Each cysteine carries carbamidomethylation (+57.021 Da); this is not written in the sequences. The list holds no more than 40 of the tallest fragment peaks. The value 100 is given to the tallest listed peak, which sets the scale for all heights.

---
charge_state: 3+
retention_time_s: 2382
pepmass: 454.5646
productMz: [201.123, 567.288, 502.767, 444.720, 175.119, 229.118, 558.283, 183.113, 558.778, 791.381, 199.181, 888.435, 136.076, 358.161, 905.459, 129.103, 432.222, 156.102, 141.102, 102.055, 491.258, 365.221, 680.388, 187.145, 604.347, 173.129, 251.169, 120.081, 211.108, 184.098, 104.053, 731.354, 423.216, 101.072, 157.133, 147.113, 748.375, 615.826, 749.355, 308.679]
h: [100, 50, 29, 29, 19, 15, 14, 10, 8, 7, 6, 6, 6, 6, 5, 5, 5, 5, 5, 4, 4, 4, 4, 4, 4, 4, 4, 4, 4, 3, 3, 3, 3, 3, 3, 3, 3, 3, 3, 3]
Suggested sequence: DLEVPGYRQER
Reliability: secure
Calculated mass: 1360.6735 Da; Intensity explained: 77%; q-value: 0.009
Identified fragments:
175.119	y1+
432.222	y3+
905.459	y7+
502.767	y8++
567.288	y9++
229.118	b2+
358.161	b3+
791.381	y6-NH3+
888.435	y7-NH3+
444.720	y7-NH3++
558.283	y9-H2O++
558.778	y9-NH3++
211.108	b2-H2O+
201.123	a2+
101.072	imm. Q
102.055	imm. E
136.076	imm. Y

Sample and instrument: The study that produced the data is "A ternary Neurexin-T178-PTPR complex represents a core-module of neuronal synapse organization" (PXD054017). The study's record names Mus musculus and Rattus norvegicus. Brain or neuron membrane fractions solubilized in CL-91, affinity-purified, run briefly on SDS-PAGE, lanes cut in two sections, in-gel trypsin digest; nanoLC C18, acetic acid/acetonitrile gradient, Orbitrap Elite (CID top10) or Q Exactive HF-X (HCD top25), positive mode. The sample: genotype: T178B knockdown (shRNA); treatment: affinity purification with anti-PTPRS; method: Q Exactive HF-X, HCD top25. Digestion protease: trypsin.